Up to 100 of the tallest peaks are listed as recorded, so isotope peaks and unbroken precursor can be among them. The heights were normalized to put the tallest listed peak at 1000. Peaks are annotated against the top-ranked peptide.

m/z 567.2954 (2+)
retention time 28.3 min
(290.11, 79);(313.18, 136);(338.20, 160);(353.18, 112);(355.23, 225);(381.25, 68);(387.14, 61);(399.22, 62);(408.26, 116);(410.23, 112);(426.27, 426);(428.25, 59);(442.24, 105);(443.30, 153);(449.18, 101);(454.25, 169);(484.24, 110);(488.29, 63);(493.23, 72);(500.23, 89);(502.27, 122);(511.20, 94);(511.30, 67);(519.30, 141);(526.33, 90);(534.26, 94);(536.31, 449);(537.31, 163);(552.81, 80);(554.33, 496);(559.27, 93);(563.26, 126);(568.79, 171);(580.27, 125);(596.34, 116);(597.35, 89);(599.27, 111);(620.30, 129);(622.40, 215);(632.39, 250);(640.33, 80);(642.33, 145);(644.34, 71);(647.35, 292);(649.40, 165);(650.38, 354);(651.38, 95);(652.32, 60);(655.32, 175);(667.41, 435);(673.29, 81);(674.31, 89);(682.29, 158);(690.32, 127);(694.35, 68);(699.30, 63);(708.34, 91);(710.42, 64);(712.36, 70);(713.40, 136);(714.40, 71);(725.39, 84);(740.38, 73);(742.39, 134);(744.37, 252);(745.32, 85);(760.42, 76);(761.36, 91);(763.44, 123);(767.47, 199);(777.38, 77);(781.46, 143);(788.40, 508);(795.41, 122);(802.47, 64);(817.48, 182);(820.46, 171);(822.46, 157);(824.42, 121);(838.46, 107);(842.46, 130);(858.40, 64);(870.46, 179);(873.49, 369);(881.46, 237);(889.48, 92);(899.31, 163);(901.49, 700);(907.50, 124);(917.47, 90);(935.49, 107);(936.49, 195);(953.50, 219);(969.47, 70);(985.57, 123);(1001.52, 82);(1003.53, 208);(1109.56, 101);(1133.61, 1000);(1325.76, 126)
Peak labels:
m/z 580.27: y5
m/z 355.23: b3 +QII
m/z 426.27: b4 +A
m/z 554.33: b5 +Q
m/z 667.41: b6 +I
m/z 781.46: b7 +N
m/z 838.46: b8 +G
m/z 449.18: y4-H2O
m/z 338.20: b3-NH3
m/z 408.26: b4-H2O
m/z 536.31: b5-H2O
m/z 537.31: b5-NH3
m/z 649.40: b6-H2O
m/z 650.38: b6-NH3
m/z 763.44: b7-H2O
m/z 820.46: b8-H2O
m/z 935.49: b9-NH3
m/z 526.33: a5
m/z 651.38: b6-NH3 isotope
Sequence: QIIAQINGNY (99%)
Modifications: none
Formula: C50H80N14O16
Theoretical neutral mass: 1132.5877 Da
Mass error: -10.1 ppm
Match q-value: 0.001
Protein's organism: Homo sapiens
Precursor neutral mass: 1132.576 Da

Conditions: The sample derives from Homo sapiens. Conditions of this sample: material: pleural effusion cells; clinical group: epithelioid malignant pleural mesothelioma; extract: HLA class I peptides (W6/32 immunoprecipitation). No digest: the peptides were measured without adding a protease. Instrument: Bruker Daltonics timsTOF series.